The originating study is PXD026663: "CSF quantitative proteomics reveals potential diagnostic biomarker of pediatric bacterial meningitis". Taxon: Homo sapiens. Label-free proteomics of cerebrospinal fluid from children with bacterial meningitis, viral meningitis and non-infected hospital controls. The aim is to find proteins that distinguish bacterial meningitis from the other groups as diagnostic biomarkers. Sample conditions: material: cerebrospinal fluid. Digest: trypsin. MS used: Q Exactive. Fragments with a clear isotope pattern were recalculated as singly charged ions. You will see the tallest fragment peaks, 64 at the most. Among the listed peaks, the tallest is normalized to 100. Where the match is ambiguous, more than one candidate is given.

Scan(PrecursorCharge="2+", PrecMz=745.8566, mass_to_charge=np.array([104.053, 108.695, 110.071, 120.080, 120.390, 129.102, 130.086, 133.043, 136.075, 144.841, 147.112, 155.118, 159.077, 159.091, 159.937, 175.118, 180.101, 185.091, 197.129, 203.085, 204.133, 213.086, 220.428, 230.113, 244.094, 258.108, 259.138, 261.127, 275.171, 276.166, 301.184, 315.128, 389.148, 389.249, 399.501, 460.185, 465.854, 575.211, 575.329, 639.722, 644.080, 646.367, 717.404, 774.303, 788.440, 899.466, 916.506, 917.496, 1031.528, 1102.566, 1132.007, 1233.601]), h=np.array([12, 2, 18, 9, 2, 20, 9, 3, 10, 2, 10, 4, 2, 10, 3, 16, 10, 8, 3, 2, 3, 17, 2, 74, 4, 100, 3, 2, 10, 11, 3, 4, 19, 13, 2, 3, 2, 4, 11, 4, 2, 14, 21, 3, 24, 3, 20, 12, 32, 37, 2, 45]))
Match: [Carbamidomethyl]-AEMADQAAAWLTR (prob. 55%); or AE[Carbamidomethyl]MADQAAAWLTR (prob. 20%)
Peak assignments under the best match: M immonium (104.053) | W immonium (159.091) | y1 (175.118) | int MA (203.085) | a2 (230.113) | int DQ (244.094) | b2 (258.108) | y2-NH3 (259.138) | y2 (276.166) | int ADQ (315.128) | b3 (389.148) | y3 (389.249) | b4 (460.185) | b5 (575.211) | y4 (575.329) | y5 (646.367) | y6 (717.404) | b7 (774.303) | y7 (788.440) | y8-NH3 (899.466) | y8 (916.506) | y9 (1031.528) | y10 (1102.566) | y11 (1233.601)